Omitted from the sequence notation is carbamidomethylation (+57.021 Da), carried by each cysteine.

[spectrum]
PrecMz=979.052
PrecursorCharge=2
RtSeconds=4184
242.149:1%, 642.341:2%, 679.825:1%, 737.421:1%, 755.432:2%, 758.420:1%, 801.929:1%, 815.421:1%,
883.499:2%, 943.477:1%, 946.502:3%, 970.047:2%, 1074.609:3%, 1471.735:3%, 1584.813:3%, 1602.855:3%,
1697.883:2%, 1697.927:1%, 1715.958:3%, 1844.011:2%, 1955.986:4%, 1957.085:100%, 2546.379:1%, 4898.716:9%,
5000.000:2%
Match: IQLSAELQKDTDEILIK [0.99]
Molecular formula: C86H149N21O30
Calculated monoisotopic mass: 1956.0779 Da
Bonds covered: 11 of 16
Neutral mass: 1956.089 Da
Order not fixed by the main ion series: A5-E6, D10-E13, I16-K17
What each peak is: 1957.085 parent; 1715.958 y15; 1584.813 b14; 946.502 y8; 1074.609 y9; 1471.735 b13; 1602.855 y14; 642.341 b6; 1844.011 y16; 970.047 parent-H2O^2; 1697.883 b15; 755.432 b7; 883.499 b8; 801.929 y14^2; 737.421 b7-H2O; 1697.927 y15-H2O; 242.149 b2; 758.420 y13^2

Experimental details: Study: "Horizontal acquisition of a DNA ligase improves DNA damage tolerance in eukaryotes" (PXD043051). Source species: Adineta vaga. Sample details: material: whole animal soluble protein extract. Protease used: trypsin. Spectra were acquired on timsTOF Pro.